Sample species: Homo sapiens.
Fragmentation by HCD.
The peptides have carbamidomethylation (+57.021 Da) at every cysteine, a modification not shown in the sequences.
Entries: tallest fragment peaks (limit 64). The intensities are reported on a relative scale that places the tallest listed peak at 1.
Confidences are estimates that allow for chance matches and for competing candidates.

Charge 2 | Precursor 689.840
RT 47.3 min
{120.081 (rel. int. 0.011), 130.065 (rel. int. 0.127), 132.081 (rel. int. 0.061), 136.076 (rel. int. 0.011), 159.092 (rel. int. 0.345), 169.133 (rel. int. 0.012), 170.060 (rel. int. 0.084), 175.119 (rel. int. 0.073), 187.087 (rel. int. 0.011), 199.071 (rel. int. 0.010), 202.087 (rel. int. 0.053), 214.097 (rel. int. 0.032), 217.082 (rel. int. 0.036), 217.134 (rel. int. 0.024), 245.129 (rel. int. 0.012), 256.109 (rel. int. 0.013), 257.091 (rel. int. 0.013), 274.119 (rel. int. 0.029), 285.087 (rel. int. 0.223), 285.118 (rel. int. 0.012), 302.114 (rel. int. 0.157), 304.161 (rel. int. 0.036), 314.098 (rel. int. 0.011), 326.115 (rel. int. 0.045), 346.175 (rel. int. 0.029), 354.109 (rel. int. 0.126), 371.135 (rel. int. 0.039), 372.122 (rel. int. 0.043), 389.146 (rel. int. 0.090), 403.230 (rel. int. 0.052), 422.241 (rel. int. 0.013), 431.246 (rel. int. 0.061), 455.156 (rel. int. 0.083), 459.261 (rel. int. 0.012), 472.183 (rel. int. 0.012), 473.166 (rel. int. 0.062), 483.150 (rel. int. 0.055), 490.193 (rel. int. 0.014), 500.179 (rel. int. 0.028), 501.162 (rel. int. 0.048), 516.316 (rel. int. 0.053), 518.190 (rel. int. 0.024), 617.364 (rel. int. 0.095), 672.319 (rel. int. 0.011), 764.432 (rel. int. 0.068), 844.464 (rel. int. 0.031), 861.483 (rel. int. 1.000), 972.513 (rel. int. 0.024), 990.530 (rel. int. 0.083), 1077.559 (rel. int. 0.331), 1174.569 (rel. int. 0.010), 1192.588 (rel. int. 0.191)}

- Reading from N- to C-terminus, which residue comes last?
  Arginine, written R.

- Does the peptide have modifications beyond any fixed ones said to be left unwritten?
  No, none to report.

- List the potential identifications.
  1. WDSEPFTLVER (0.90)

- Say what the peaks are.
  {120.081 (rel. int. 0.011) [immonium F], 130.065 (rel. int. 0.127) [unassigned], 132.081 (rel. int. 0.061) [unassigned], 136.076 (rel. int. 0.011) [unassigned], 159.092 (rel. int. 0.345) [immonium W], 169.133 (rel. int. 0.012) [unassigned], 170.060 (rel. int. 0.084) [unassigned], 175.119 (rel. int. 0.073) [y1], 187.087 (rel. int. 0.011) [unassigned], 199.071 (rel. int. 0.010) [internal SE-H2O], 202.087 (rel. int. 0.053) [unassigned], 214.097 (rel. int. 0.032) [unassigned], 217.082 (rel. int. 0.036) [internal SE], 217.134 (rel. int. 0.024) [internal PF-CO], 245.129 (rel. int. 0.012) [internal PF], 256.109 (rel. int. 0.013) [unassigned], 257.091 (rel. int. 0.013) [unassigned], 274.119 (rel. int. 0.029) [a2], 285.087 (rel. int. 0.223) [unassigned], 285.118 (rel. int. 0.012) [unassigned], 302.114 (rel. int. 0.157) [b2], 304.161 (rel. int. 0.036) [y2], 314.098 (rel. int. 0.011) [unassigned], 326.115 (rel. int. 0.045) [unassigned], 346.175 (rel. int. 0.029) [internal PFT], 354.109 (rel. int. 0.126) [unassigned], 371.135 (rel. int. 0.039) [b3-H2O], 372.122 (rel. int. 0.043) [unassigned], 389.146 (rel. int. 0.090) [b3], 403.230 (rel. int. 0.052) [y3], 422.241 (rel. int. 0.013) [y7-H2O(2+)], 431.246 (rel. int. 0.061) [y7(2+)], 455.156 (rel. int. 0.083) [unassigned], 459.261 (rel. int. 0.012) [internal PFTL], 472.183 (rel. int. 0.012) [unassigned], 473.166 (rel. int. 0.062) [unassigned], 483.150 (rel. int. 0.055) [unassigned], 490.193 (rel. int. 0.014) [a4], 500.179 (rel. int. 0.028) [b4-H2O], 501.162 (rel. int. 0.048) [unassigned], 516.316 (rel. int. 0.053) [y4], 518.190 (rel. int. 0.024) [b4], 617.364 (rel. int. 0.095) [y5], 672.319 (rel. int. 0.011) [unassigned], 764.432 (rel. int. 0.068) [y6], 844.464 (rel. int. 0.031) [y7-NH3], 861.483 (rel. int. 1.000) [y7], 972.513 (rel. int. 0.024) [y8-H2O], 990.530 (rel. int. 0.083) [y8], 1077.559 (rel. int. 0.331) [y9], 1174.569 (rel. int. 0.010) [y10-H2O], 1192.588 (rel. int. 0.191) [y10]}